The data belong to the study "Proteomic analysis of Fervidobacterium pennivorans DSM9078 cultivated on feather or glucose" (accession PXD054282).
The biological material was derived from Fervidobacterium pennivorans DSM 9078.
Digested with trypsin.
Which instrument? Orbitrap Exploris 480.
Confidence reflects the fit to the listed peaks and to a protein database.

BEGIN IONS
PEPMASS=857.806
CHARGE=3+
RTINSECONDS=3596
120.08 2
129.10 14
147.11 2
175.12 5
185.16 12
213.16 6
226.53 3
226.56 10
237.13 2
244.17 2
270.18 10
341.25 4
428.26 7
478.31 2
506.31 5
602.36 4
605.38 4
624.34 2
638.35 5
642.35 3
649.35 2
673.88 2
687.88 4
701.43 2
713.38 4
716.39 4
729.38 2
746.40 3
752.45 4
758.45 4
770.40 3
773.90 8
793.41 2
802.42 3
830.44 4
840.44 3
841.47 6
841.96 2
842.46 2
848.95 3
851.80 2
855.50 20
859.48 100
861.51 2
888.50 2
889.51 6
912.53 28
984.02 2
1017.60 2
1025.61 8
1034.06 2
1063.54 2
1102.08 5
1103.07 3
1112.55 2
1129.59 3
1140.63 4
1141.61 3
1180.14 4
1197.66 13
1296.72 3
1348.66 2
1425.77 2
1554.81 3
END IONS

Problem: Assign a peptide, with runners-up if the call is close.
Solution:
1. VIGVHVFHKEEVGDLGPGVNTLVR (prob. 99%)

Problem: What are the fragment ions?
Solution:
y9	912.53
y8	855.50
y12	1197.66
a2	185.16
b3	270.18
y10	1025.61
b14²⁺	773.90
y8²⁺	428.26
b8	889.51
b2	213.16
b11²⁺	638.35
b5	506.31
y20²⁺	1102.08
y1	175.12
b13²⁺	716.39
y5	602.36
y7	758.45
y11	1140.63
b6	605.38
b15²⁺	830.44
y14²⁺	713.38
b7	752.45
b12²⁺	687.88
y22²⁺	1180.14
y13	1296.72
y15	1554.81
b10-NH3	1129.59
y14	1425.77
Imm-F	120.08
y6	701.43
y16²⁺ 13C	842.46
y18²⁺	984.02
parent-H2O³⁺	851.80
b9	1017.60
a5	478.31
y16²⁺	841.96
a8	861.51
int. VH	237.13

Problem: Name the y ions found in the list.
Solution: y1, y5, y6, y7, y8, y9, y10, y11, y12, y13, y14, y15, y16, y18, y20 and y22.

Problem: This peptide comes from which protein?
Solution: DNA-directed RNA polymerase subunit beta (rpoB, H9UF09), residues 901 to 924.